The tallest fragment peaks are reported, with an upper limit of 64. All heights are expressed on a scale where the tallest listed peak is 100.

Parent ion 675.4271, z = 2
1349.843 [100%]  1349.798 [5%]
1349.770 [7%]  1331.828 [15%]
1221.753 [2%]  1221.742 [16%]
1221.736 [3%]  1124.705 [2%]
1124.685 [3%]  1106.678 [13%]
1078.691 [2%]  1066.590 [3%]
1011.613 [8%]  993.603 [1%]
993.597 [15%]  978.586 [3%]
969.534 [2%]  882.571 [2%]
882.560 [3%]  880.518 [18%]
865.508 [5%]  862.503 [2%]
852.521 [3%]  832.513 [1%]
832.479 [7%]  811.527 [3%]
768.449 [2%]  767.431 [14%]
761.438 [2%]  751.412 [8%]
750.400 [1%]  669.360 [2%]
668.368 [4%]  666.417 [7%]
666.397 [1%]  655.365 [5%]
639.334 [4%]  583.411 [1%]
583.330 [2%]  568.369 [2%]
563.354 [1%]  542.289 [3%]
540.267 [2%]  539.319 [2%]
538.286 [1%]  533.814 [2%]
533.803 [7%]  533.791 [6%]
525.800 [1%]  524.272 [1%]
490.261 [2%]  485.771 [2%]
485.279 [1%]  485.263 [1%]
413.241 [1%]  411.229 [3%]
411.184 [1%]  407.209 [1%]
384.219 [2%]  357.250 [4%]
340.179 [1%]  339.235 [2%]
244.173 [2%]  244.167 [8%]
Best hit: KPIEAEVIILPK, probability 0.99
Chemical formula: C64H112N14O17 | Monoisotopic mass: 1348.8330 Da | Mass error: +4.9 ppm | Matched intensity: 66% | Backbone bonds with an ion: 10 of 11 | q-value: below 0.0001 | Observed mass: 1348.840 Da
Matched peaks: 244.167 = y2, 357.250 = y3, 583.411 = y5, 811.527 = y7, 882.571 = y8, 1011.613 = y9, 1124.685 = y10, 1221.742 = y11, 339.235 = b3, 539.319 = b5, 668.368 = b6, 767.431 = b7, 384.219 = b7++, 880.518 = b8, 993.597 = b9, 1106.678 = b10, 750.400 = b7-NH3, 862.503 = b8-H2O, 852.521 = a8, 1078.691 = a10, 666.417 = p-H2O++, 1349.843 = p, 413.241 = AEVI internal, 540.267 = PIEAE internal, 639.334 = PIEAEV internal

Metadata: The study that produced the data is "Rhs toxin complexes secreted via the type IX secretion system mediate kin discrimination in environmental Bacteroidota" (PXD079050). Sample origin: Chryseobacterium nematophagum. Conditions of this sample: material: culture supernatant (secreted proteins); time: overnight culture; extract: TCA precipitation. The protease here was trypsin. MS instrument: timsTOF HT.